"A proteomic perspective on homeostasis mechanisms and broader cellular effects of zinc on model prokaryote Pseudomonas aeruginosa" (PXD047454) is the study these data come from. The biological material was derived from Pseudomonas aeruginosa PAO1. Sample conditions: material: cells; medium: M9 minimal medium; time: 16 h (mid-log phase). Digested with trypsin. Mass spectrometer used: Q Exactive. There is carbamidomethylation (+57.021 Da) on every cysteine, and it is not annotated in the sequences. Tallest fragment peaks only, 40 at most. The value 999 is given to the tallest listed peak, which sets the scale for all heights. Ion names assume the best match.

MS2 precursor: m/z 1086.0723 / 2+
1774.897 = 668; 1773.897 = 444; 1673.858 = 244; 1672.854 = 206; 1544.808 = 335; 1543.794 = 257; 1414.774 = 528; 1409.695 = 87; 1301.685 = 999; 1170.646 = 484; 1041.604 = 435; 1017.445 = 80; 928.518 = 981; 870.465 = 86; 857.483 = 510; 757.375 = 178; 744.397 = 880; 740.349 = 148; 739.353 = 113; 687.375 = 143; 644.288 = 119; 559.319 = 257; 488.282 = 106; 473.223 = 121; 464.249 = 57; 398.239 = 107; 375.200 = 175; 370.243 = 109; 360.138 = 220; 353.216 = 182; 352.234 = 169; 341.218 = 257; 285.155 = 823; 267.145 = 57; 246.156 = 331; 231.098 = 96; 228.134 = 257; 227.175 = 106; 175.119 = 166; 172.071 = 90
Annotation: {"175.119": "y(1) +R", "246.156": "y(2) +A", "375.200": "y(3) +E", "488.282": "y(4) +L", "559.319": "y(5) +A", "687.375": "y(6) +Q", "744.397": "y(7) +G", "857.483": "y(8) +L", "928.518": "y(9) +A", "1041.604": "y(10) +I", "1170.646": "y(11) +E", "1301.685": "y(12) +M", "1414.774": "y(13) +I", "1672.854": "y(15) +EE", "1773.897": "y(16) +T", "228.134": "b(2) +IN", "285.155": "b(3) +G", "398.239": "b(4) +I", "757.375": "b(7) +TEE", "267.145": "b(3)-18", "740.349": "b(7)-17", "370.243": "a(4)", "172.071": "internal NG", "231.098": "internal TE", "360.138": "internal TEE", "473.223": "internal ITEE", "1673.858": "y(15) M+1", "1774.897": "y(16) M+1"}
Suggested sequence: INGITEEIMEIALGQALEAR (high)
Chemical formula: C93H159N25O32S | Error: -0.1 ppm | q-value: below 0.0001 | Source protein: Polyribonucleotide nucleotidyltransferase (pnp, Q9HV59) | Position in protein: 512-531 | Order not shown by the fragments: I1-N2